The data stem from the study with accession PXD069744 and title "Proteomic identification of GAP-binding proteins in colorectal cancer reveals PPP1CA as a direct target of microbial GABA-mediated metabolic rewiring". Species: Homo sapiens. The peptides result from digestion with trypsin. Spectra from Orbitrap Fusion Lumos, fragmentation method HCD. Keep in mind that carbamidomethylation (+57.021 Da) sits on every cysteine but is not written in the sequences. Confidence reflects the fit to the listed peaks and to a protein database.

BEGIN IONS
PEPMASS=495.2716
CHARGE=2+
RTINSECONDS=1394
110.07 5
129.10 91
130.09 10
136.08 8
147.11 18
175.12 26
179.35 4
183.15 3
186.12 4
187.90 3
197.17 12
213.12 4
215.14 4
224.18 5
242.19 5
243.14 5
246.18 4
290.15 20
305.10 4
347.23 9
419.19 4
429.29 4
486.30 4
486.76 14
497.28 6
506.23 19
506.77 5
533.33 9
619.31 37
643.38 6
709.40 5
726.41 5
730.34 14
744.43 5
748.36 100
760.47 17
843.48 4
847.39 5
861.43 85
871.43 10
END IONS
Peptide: KLELSEN[+0.9840]R (very strong, 99%)
Molecular formula: C41H72N12O16
Theoretical neutral mass: 988.5189 Da
Intensity explained: 56%
Bond coverage: 7 of 7
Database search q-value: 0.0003
Source protein: Acidic leucine-rich nuclear phosphoprotein 32 family member B (ANP32B, Q92688)
Location: 68-75
Taxon: Homo sapiens
Measured neutral mass: 988.529 Da
Explained peaks:
748.36: y6+
861.43: y7+
619.31: y5+
175.12: y1+
290.15: y2+
506.23: y4+
486.76: precursor-NH3++
730.34: y6-H2O+
242.19: b2+
224.18: b2-H2O+
243.14: int(LE)
419.19: y3+
215.14: int(LE-CO)